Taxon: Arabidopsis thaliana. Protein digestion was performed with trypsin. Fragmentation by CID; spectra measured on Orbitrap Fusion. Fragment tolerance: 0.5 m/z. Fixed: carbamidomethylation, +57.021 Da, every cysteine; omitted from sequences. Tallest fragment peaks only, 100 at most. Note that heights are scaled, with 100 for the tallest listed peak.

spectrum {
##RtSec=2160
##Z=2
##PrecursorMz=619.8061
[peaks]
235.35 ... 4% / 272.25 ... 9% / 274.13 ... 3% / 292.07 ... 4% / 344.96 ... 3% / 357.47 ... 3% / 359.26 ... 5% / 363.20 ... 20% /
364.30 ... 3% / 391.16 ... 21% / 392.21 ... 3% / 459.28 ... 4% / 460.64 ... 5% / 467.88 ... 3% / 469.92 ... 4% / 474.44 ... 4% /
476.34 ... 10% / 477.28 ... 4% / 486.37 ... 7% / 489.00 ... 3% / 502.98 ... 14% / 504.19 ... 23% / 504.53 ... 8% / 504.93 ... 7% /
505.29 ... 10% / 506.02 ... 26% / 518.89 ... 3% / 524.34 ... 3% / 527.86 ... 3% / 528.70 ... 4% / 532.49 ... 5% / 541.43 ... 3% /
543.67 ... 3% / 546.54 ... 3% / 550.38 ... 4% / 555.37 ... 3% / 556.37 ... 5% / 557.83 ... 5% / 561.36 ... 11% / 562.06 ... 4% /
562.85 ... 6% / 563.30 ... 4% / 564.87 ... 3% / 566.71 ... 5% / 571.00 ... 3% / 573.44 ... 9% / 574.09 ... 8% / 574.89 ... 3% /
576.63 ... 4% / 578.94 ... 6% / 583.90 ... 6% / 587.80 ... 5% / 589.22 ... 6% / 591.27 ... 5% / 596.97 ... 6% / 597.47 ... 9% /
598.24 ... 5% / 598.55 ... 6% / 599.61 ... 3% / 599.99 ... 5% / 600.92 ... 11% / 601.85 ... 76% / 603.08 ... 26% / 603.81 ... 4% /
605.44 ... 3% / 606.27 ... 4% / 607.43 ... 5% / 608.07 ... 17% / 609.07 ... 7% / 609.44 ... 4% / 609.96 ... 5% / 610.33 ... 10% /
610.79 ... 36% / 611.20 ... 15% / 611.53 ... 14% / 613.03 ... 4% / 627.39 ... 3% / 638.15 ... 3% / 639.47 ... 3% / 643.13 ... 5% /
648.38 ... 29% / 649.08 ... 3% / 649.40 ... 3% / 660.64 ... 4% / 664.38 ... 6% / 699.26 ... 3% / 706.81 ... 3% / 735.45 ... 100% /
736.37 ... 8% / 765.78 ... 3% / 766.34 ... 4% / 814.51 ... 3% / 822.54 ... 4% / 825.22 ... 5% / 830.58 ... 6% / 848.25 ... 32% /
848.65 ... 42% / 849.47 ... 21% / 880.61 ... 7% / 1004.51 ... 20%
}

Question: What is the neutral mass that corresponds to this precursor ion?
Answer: Multiplying (m/z − 1.00728) by 2 gives a neutral mass of 1237.598 Da.

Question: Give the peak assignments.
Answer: 272.25 [y_2] | 359.26 [y_3] | 561.36 [y_5] | 648.38 [y_6] | 735.45 [y_7] | 848.65 [y_8] | 1004.51 [y_10] | 502.98 [y_10++] | 391.16 [b_4] | 504.19 [b_5] | 880.61 [b_9] | 274.13 [b_3-H2O] | 486.37 [b_5-H2O] | 573.44 [b_6-H2O] | 363.20 [a_4] | 476.34 [a_5] | 610.79 [precursor-H2O++] | 392.21 [b_4 M+1] | 736.37 [y_7 M+1] | 849.47 [y_8 M+1]

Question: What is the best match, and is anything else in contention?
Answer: FSGVLSSSDSPR (confidence 0.99)